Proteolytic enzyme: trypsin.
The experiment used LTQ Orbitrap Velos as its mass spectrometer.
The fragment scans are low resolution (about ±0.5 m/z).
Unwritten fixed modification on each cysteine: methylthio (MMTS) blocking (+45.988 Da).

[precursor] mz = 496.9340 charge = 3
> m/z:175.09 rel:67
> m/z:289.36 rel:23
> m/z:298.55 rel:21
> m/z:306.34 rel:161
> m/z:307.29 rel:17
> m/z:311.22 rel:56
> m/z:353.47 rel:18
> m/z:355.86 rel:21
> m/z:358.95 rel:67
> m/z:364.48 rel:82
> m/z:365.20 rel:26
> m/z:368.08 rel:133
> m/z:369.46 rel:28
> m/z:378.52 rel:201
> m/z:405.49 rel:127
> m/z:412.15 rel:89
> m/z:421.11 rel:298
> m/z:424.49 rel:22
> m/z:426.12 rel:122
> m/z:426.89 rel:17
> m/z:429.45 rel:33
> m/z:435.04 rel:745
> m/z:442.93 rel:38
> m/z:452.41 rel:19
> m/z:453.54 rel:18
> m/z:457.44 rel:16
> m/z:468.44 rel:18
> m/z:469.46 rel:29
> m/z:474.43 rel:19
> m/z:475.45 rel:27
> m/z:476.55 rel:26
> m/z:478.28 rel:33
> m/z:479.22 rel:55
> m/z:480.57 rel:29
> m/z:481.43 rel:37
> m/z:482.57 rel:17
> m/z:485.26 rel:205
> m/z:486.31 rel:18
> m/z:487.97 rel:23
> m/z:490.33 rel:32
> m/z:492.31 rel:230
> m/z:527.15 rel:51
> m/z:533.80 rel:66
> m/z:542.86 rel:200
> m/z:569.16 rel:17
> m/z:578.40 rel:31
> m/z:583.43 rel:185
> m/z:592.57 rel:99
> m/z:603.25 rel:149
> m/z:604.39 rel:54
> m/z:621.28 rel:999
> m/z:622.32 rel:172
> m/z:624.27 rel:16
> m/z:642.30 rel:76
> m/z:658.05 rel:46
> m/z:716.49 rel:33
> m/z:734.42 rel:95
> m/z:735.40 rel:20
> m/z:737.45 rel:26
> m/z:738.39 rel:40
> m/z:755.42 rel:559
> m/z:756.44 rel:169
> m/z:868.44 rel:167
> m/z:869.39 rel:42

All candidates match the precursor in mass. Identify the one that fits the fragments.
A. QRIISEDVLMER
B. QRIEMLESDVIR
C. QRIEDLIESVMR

Option C. Ion types: b and y; matched: 5 for A, 5 for B and 20 for C.

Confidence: 99%
Marked peaks:
mz,ion
175.09,y1
306.34,y2
311.22,y5^2
368.08,y6^2
378.52,b6^2
424.49,y7^2
435.04,b7^2
492.31,y4
542.86,b9^2
583.43,b10-H2O^2
592.57,b10^2
603.25,y10^2 or y5-H2O
621.28,y5
622.32,y5 iso1
642.30,b5
658.05,b11^2
734.42,y6
735.40,y6 iso1
737.45,b6-H2O
738.39,b6-NH3
755.42,b6
756.44,b6 iso1
868.44,b7
869.39,b7 iso1